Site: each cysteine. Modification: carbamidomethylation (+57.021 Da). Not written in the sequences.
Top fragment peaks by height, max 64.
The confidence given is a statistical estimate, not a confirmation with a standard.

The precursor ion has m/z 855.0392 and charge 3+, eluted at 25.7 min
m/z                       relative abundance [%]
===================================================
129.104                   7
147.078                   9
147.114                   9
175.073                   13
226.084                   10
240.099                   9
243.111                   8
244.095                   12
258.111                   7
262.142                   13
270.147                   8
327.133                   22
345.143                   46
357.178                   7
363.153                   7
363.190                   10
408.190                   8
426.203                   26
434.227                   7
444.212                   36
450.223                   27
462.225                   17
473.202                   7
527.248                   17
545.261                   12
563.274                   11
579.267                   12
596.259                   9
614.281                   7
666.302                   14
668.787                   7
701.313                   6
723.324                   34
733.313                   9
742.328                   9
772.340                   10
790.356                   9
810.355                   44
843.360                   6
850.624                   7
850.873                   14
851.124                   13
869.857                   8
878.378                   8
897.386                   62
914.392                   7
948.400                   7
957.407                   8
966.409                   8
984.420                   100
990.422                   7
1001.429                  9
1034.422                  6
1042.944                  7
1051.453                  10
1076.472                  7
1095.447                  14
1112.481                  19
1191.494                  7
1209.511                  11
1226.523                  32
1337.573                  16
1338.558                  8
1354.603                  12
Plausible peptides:
- SSSTVTSSAGSEQQNQSSSGSESTDK, 0.99
Modifications: none
Calculated mass: 2562.0801 Da
Precursor mass error: +6.1 ppm
Bond coverage: 18 of 25
Protein match: RING1 and YY1-binding protein (RYBP, Q8N488)
Protein's organism: Homo sapiens
Order not shown by the fragments: S3-T4, S8-A9, G10-Q14
Marked peaks: y(10) (984.420); y(9) (897.386); b(4)-H2O (345.143); y(8) (810.355); b(5)-H2O (444.212); y(7) (723.324); y(12) (1226.523); y(4) (450.223); y(11) (1112.481); b(5) (462.225); y(6) (666.302); y(11)-NH3 (1095.447); y(2) (262.142); b(2) (175.073); y(5) (579.267); b(3)-H2O (244.095); b(6)-H2O (545.261); b(6) (563.274); y(3) (363.190); y(21)²⁺ (1051.453); y(14)-NH3²⁺ (733.313); b(9)-H2O (790.356); EQ-H2O internal (240.099); y(1) (147.114); a(2) (147.078); y(10)-H2O (966.409); y(17)-NH3²⁺ (869.857); y(19)²⁺ (957.407); y(17)²⁺ (878.378); QN internal (243.111); y(21)-NH3²⁺ (1042.944); SEQQ internal (473.202); EQ internal (258.111); y(19)-H2O²⁺ (948.400); y(13)-H2O²⁺ (668.787); a(5) (434.227); y(1)-H2O (129.104); b(4) (363.153)

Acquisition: Taxonomy: Homo sapiens. These are HCD spectra.